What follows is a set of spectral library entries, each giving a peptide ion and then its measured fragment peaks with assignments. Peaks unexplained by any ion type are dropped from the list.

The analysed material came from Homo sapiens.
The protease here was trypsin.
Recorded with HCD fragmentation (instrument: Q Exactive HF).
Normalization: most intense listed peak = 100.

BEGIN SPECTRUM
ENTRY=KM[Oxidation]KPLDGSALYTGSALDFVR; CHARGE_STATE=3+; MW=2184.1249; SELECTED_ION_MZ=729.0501
mass,Rel. Int.,annotation
120.081,20,immonium F
136.076,42,immonium Y
175.120,13,y1
276.137,9,b2
404.229,11,b3
421.258,18,y3
463.743,13,b9-H2O(2+)
472.748,16,b9(2+)
529.291,16,b10(2+)
536.283,16,y4
556.284,7,y10-NH3(2+)
610.821,8,b11(2+)
649.373,18,y5
720.412,18,y6
807.438,26,y7
864.458,81,y8
944.477,13,b9
947.483,8,y9-H2O
965.508,100,y9
993.571,16,b10-CH4SO
1057.561,14,b10
1110.550,10,y10-H2O
1128.571,58,y10
1241.645,10,y11
END SPECTRUM
Assignment confidence: 0.99

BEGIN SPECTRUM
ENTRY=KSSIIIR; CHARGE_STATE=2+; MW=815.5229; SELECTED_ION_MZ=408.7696
mass,Rel. Int.,annotation
175.119,21,y1
271.178,3,y2-NH3
288.205,3,y2
399.765,5,prec-H2O(2+)
400.258,12,prec-NH3(2+)
401.289,7,y3
514.377,6,y4
601.404,39,y5
670.426,7,y6-H2O
688.437,100,y6
END SPECTRUM
Assignment confidence: 0.95
Other contenders: KSSLLLR 0.05

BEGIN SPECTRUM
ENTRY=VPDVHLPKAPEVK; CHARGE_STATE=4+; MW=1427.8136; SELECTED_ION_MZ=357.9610
mass,Rel. Int.,annotation
129.103,71,y1-H2O
130.087,29,y1-NH3
147.113,35,y1
185.093,7,internal PD-CO
213.088,34,internal PD
226.155,28,internal PK
227.103,27,internal PE
236.642,10,y4(2+)
237.135,22,internal VH
246.182,60,y2
251.150,28,internal HL
297.191,7,internal PKA
312.154,6,b3
326.171,11,internal PEV
350.219,12,internal VHL
352.162,43,internal DVH
384.734,39,y7(2+)
443.924,34,y12(3+)
449.216,68,internal PDVH
465.245,19,internal DVHL
472.275,68,y4
523.285,22,internal PKAPE
543.310,44,y5
562.293,48,internal PDVHL
616.848,38,y11(2+)
622.356,11,internal PKAPEV
671.405,11,y6
768.461,100,y7
END SPECTRUM
Assignment confidence: 0.99